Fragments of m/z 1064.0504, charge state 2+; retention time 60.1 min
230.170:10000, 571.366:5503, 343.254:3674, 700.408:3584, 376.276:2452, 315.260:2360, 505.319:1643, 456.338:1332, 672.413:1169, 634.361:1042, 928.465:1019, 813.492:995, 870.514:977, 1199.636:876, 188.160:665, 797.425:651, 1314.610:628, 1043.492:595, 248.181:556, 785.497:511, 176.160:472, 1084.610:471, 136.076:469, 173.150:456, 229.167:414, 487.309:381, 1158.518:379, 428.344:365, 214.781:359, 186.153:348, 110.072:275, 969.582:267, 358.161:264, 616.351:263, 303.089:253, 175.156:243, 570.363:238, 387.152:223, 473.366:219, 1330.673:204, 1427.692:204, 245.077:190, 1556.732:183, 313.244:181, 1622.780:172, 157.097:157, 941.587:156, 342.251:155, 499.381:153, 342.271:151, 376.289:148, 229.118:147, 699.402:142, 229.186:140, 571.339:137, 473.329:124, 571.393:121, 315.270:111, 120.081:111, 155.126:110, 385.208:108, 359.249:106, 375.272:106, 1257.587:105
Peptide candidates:
1. [+229.1629]-LLDEIGVDDMYEEK[+229.1629], 99%
Molecular formula: C88[13C]8H153N17[15N]2O32S | Theoretical neutral mass: 2126.0859 Da | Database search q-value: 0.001 | From protein: Ribosome quality control complex subunit 2 (PF3D7_1202600, A0A144A0J9) | Residues: 1457-1470 | Protein's organism: Plasmodium falciparum | Order not fixed by the main ion series: none
Peak assignments:
230.170:10000 tag ion, 571.366:5503 b3, 343.254:3674 b1, 700.408:3584 b4, 376.276:2452 y1, 315.260:2360 a1, 505.319:1643 y2, 456.338:1332 b2, 672.413:1169 a4, 634.361:1042 y3, 928.465:1019 y5, 813.492:995 b5, 870.514:977 b6, 1199.636:876 b9, 188.160:665 unknown, 797.425:651 y4, 1314.610:628 y9, 1043.492:595 y6, 248.181:556 unknown, 785.497:511 a5, 176.160:472 unknown, 1084.610:471 b8, 136.076:469 Y immonium, 173.150:456 unknown, 229.167:414 unknown, 487.309:381 y2-18, 1158.518:379 y7, 428.344:365 a2, 214.781:359 unknown, 186.153:348 unknown, 110.072:275 unknown, 969.582:267 b7, 358.161:264 internal LDE, 616.351:263 y3-18, 303.089:253 unknown, 175.156:243 unknown, 570.363:238 unknown, 387.152:223 internal GVDD, 473.366:219 unknown, 1330.673:204 b10, 1427.692:204 y10, 245.077:190 internal DE, 1556.732:183 y11, 313.244:181 unknown, 1622.780:172 b12, 157.097:157 internal GV, 941.587:156 a7, 342.251:155 unknown, 499.381:153 unknown, 342.271:151 unknown, 376.289:148 unknown, 229.118:147 internal LD, 699.402:142 unknown, 229.186:140 unknown, 571.339:137 unknown, 473.329:124 unknown, 571.393:121 unknown, 315.270:111 unknown, 120.081:111 unknown, 155.126:110 unknown, 385.208:108 internal IGVD, 359.249:106 y1-17, 375.272:106 unknown, 1257.587:105 y8

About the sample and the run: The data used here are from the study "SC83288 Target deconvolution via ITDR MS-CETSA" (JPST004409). The sample was sourced from Plasmodium falciparum. Sample details: run type: fraction series; material: live cells; treatment: SC83288 dose series and vehicle (DMSO); thermal challenge temperature: 37 °C; TMT channels: 10-point SC83288 concentration range and DMSO; fraction: 8. Proteins were proteolysed with trypsin. The measurements used Q Exactive as the mass spectrometer and HCD for fragmentation.